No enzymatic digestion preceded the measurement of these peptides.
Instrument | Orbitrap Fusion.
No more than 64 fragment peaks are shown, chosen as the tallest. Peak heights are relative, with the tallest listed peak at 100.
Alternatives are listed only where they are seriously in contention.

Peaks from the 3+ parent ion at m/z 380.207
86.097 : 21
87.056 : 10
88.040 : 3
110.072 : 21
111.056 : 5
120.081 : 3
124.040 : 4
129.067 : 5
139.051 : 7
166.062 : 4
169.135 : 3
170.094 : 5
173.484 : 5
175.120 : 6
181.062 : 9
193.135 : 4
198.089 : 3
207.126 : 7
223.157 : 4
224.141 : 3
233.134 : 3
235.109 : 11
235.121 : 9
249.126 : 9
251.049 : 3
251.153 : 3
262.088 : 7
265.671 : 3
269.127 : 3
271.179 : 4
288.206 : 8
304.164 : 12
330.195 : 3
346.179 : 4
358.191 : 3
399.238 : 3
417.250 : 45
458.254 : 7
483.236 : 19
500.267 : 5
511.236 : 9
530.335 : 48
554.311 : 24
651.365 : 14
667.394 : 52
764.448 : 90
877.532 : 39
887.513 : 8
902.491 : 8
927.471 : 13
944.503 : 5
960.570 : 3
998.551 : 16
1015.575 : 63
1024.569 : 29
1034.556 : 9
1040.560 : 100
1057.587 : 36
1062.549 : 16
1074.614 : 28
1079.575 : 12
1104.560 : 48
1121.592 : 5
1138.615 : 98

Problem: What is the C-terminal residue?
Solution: Leucine or isoleucine, L/I.

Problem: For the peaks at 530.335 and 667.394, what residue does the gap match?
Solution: Measured gap 137.059 versus residue mass 137.059: a match to histidine (H).

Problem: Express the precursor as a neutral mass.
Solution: Subtract 1.00728 from the m/z and multiply the result by 3: 1137.599 Da.

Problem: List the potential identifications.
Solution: NM(+15.99)LPHLERI, 99%

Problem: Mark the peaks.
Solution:
  288.206 y2
  417.250 y3
  530.335 y4
  265.671 y4++
  667.394 y5
  764.448 y6
  877.532 y7
  1024.569 y8
  262.088 b2
  271.179 y2-NH3
  399.238 y3-H2O
  960.570 y8-CH4SO
  198.089 b2-CH4SO
  87.056 a1
  1138.615 precursor
  86.097 imm. L/I
  110.072 imm. H

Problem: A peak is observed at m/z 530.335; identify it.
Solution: m/z 530.335, ion y4, the last 4 residues (LERI), charge 1+.

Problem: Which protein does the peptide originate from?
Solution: Tigger transposable element-derived protein 6 (TIGD6, Q17RP2), residues 290 to 298.

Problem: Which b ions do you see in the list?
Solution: b2.

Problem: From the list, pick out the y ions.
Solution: y2, y3, y4, y5, y6, y7 and y8.